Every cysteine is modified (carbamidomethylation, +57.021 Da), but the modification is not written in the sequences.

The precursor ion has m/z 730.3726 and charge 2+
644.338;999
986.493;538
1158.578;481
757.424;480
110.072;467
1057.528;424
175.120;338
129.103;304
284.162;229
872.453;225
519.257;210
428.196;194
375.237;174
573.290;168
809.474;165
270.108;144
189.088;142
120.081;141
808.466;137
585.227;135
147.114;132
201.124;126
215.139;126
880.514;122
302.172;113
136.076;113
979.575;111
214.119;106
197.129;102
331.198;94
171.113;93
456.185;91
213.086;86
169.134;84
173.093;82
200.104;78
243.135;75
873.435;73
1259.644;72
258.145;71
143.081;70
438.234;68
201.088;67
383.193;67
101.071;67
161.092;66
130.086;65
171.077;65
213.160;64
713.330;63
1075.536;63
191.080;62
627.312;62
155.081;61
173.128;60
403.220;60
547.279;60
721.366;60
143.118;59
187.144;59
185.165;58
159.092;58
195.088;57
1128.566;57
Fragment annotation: 175.120 y1 +R, 375.237 y3 +LS, 644.338 y6 +PGD, 757.424 y7 +L, 872.453 y8 +D, 986.493 y9 +N, 1057.528 y10 +A, 1158.578 y11 +T, 189.088 b2 +TS, 302.172 b3 +L, 403.220 b4 +T, 627.312 y6-17, 171.077 b2-18, 284.162 b3-18, 161.092 a2, 721.366 precursor-18(2+), 155.081 internal-PG, 173.093 internal-TA, 173.128 internal-SL-28, 187.144 internal-LT-28, 197.129 internal-LT-18, 201.124 internal-SL, 215.139 internal-LT, 270.108 internal-PGD, 383.193 internal-DLPG
Top candidate: TSLTANDLPGDLSR
Confidence: 99%
Other contenders: n/a
Modified residues: none | Mass error: -0.5 ppm | Intensity explained: 55% | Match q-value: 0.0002 | From protein: 3'-phosphate/5'-hydroxy nucleic acid ligase (rtcB, A0ABY3Z3R9) | Position in protein: 84-97 | Protein's organism: Streptomyces rimosus

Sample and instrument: Derived from Streptomyces rimosus subsp. rimosus. Peptides were generated by digestion with trypsin. Spectrometer: Q Exactive HF. Peaks come from MaxQuant's processed lists, in which most multiply charged fragments are given as 1+.